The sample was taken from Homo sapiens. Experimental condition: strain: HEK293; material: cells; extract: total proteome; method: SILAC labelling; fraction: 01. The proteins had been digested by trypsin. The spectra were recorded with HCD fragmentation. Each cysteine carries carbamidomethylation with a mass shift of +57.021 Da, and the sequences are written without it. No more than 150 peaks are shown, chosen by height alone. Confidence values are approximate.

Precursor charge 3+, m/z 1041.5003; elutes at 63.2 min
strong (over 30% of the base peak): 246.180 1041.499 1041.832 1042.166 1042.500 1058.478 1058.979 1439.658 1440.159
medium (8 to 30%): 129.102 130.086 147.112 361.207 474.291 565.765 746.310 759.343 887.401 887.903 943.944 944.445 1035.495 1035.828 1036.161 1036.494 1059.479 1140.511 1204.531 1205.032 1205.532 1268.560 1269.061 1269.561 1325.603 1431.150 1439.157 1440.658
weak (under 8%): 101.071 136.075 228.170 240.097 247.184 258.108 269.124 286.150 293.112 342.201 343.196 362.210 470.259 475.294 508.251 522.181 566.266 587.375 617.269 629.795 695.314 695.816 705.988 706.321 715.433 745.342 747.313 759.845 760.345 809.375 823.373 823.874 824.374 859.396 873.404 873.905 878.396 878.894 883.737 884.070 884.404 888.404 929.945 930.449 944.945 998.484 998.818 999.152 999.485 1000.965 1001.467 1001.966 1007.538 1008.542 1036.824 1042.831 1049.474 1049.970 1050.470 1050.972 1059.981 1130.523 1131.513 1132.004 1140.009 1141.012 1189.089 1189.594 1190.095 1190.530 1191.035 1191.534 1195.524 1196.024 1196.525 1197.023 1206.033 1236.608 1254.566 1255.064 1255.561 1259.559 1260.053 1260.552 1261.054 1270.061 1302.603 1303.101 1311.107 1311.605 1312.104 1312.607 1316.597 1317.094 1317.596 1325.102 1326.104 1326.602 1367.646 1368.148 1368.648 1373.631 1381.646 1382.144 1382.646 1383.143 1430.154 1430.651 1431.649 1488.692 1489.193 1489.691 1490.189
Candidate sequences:
1. EREMAEIRDQMQQQLNDYEQLLDVK: firm, 98%
Molecular formula: C130H212N38O47S2
Matched intensity: 93%
Bond coverage: 22 of 24
Protein's organism: Homo sapiens
Observed mass: 3121.479 Da
Residues the ladder does not order: E3-A5
Identified fragments: y1 +K 147.112 | y2 +V 246.180 | y3 +D 361.207 | y4 +L 474.291 | y5 +L 587.375 | y6 +Q 715.433 | y8 +YE 1007.538 | y10 +ND 1236.608 | y19++ 1189.089 | y24+++ 998.484 | b2 +ER 286.150 | b5 +EMA 617.269 | b6 +E 746.310 | b7 +I 859.396 | b8++ +R 508.251 | b9 +D 1130.523 | b9++ 565.765 | b10++ +Q 629.795 | b11++ +M 695.314 | b12++ +Q 759.343 | b13++ +Q 823.373 | b14++ +Q 887.401 | b15++ +L 943.944 | b16++ +N 1000.965 | b17++ +D 1058.478 | b18++ +Y 1140.009 | b19++ +E 1204.531 | b20++ +Q 1268.560 | b21++ +L 1325.102 | b22++ +L 1381.646 | b23++ +D 1439.157 | b24++ +V 1488.692 | y1-H2O 129.102 | y1-NH3 130.086 | y2-H2O 228.170 | y3-H2O 343.196 | b2-NH3 269.124 | b14-H2O++ 878.396 | b17-H2O++ 1049.474 | b17-NH3++ 1049.970 | b19-H2O++ 1195.524 | b19-NH3++ 1196.024 | b20-H2O++ 1259.559 | b20-NH3++ 1260.053 | b21-NH3++ 1316.597 | b23-H2O++ 1430.154 | precursor-H2O+++ 1035.495 | precursor+++ 1041.499 | internal-EQ-H2O 240.097 | internal-EQ 258.108 | internal-YE 293.112 | internal-LLD 342.201 | internal-QLLD 470.259 | internal-NDYE 522.181 | imm. Q 101.071 | imm. Y 136.075 | y2 iso1 247.184 | y3 iso1 362.210 | y4 iso1 475.294 | b9++ iso1 566.266 | b11++ iso1 695.816 | b6 iso1 747.313 | b12++ iso1 759.845 | b12++ iso2 760.345 | b13++ iso1 823.874 | b13++ iso2 824.374 | b14-H2O++ iso1 878.894 | b14++ iso1 887.903 | b14++ iso2 888.404 | b15++ iso1 944.445 | b15++ iso2 944.945 | y24+++ iso1 998.818 | y24+++ iso2 999.152 | y24+++ iso3 999.485 | b16++ iso1 1001.467 | b16++ iso2 1001.966 | y8 iso1 1008.542 | precursor-H2O+++ iso1 1035.828 | precursor-H2O+++ iso2 1036.161 | precursor-H2O+++ iso3 1036.494 | precursor+++ iso1 1041.832 | precursor+++ iso2 1042.166 | precursor+++ iso3 1042.500 | b17-NH3++ iso1 1050.470 | b17-NH3++ iso2 1050.972 | b17++ iso1 1058.979 | b17++ iso2 1059.479 | b17++ iso3 1059.981 | b18++ iso1 1140.511 | b18++ iso2 1141.012 | y19++ iso1 1189.594 | y19++ iso2 1190.095 | b19-NH3++ iso1 1196.525 | b19-NH3++ iso2 1197.023 | b19++ iso1 1205.032 | b19++ iso2 1205.532 | b19++ iso3 1206.033 | b20-NH3++ iso1 1260.552 | b20-NH3++ iso2 1261.054 | b20++ iso1 1269.061 | b20++ iso2 1269.561 | b20++ iso3 1270.061 | b21-NH3++ iso1 1317.094 | b21-NH3++ iso2 1317.596 | b21++ iso1 1325.603 | b21++ iso2 1326.104 | b21++ iso3 1326.602 | b22++ iso1 1382.144 | b22++ iso2 1382.646 | b22++ iso3 1383.143 | b23-H2O++ iso1 1430.651 | b23-H2O++ iso2 1431.150 | b23-H2O++ iso3 1431.649 | b23++ iso1 1439.658 | b23++ iso2 1440.159 | b23++ iso3 1440.658 | b24++ iso1 1489.193 | b24++ iso2 1489.691 | b24++ iso3 1490.189